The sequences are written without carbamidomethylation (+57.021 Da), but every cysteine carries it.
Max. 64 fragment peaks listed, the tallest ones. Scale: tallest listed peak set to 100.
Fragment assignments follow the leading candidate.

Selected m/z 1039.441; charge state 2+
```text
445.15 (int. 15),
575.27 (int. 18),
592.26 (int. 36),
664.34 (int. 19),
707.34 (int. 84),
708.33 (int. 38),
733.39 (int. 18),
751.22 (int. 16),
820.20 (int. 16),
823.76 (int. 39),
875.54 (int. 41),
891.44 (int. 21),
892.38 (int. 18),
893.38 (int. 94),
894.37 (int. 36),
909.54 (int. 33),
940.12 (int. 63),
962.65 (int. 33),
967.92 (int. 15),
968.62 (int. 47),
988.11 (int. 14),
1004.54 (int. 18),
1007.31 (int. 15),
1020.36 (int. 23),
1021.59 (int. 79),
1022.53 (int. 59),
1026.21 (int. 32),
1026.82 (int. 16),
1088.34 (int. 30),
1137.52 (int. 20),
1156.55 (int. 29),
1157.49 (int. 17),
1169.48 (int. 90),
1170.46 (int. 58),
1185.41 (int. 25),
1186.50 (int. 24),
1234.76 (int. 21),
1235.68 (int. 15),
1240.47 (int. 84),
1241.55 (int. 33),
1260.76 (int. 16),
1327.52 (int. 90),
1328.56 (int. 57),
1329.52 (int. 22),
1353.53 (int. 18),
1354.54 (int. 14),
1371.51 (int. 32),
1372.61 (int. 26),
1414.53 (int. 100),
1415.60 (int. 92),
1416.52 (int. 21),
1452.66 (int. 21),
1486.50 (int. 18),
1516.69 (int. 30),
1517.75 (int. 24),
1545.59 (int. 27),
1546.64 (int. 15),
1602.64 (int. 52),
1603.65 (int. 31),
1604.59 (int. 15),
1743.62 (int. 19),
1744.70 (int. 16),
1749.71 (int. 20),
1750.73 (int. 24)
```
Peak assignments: 575.27 y5-NH3; 592.26 y5; 664.34 b6; 707.34 y6; 708.33 y6 isotope; 733.39 b7-H2O; 751.22 b7; 820.20 b8-H2O; 875.54 y15++; 891.44 b9-H2O; 893.38 y7; 894.37 y7 isotope; 940.12 y16++; 1020.36 b10-H2O; 1169.48 y9; 1170.46 y9 isotope; 1185.41 b11; 1240.47 y10; 1241.55 y10 isotope; 1327.52 y11; 1328.56 y11 isotope; 1353.53 b12-H2O; 1371.51 b12; 1372.61 b12 isotope; 1414.53 y12; 1415.60 y12 isotope; 1486.50 b13; 1545.59 y13; 1546.64 y13 isotope; 1602.64 y14; 1603.65 y14 isotope; 1743.62 b15; 1744.70 b15 isotope; 1749.71 y15; 1750.73 y15 isotope
Proposed sequence: AQEFGMSSAEFWDQETSK (near certain, 99%)
Modified residues: none; Elemental formula: C90H128N22O33S; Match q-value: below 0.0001

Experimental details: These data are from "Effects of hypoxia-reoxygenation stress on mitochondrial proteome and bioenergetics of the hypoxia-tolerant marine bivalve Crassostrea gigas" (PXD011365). The origin of the sample is Magallana gigas. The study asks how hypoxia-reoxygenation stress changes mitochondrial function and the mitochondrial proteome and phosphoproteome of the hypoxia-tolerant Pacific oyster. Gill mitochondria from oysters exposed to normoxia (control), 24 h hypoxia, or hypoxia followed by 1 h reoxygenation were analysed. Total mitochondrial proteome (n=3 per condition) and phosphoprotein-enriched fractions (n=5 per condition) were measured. Sample details: material: gill mitochondria; extract: phosphoprotein-enriched mitochondrial proteins. Protease used: trypsin. Expect fragment mass errors of up to 0.5 m/z.